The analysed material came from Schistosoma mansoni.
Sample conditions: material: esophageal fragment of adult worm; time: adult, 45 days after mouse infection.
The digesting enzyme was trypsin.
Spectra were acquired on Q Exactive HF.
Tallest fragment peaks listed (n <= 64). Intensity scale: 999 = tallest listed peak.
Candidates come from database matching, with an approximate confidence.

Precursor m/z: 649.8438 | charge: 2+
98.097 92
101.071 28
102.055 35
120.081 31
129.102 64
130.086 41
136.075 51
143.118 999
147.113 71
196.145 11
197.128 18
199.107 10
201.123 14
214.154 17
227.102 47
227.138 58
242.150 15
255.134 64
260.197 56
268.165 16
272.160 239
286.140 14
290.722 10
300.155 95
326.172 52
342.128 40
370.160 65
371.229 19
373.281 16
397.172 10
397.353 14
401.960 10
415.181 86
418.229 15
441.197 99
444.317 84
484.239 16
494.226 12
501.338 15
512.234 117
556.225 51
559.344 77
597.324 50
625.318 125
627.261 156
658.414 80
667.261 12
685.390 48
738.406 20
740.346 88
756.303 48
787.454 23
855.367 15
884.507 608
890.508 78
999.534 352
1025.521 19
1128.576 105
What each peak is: 147.113 is y1 +K; 260.197 is y2 +L; 373.281 is y3 +I; 444.317 is y4 +A; 559.344 is y5 +D; 658.414 is y6 +V; 787.454 is y7 +E; 884.507 is y8 +P; 999.534 is y9 +D; 1128.576 is y10 +E; 300.155 is b2 +[Carbamidomethyl]-LE; 415.181 is b3 +D; 512.234 is b4 +P; 740.346 is b6 +EV; 855.367 is b7 +D; 129.102 is y1-H2O; 130.086 is y1-NH3; 397.172 is b3-H2O; 494.226 is b4-H2O; 143.118 is a1; 272.160 is a2; 484.239 is a4; 199.107 is PE-CO internal; 227.102 is PE internal; 286.140 is VDA internal; 326.172 is PEV internal; 342.128 is EDP internal; 441.197 is DPEV internal; 625.318 is PEVDAI internal; 102.055 is E immonium
Top candidate: [Carbamidomethyl]-LEDPEVDAILK - 85%; alternatively something else - 15%
Modifications: carbamidomethylation on the N-terminus | Monoisotopic mass: 1297.6765 Da | Share of listed intensity explained: 78% | Bonds covered: 10 of 10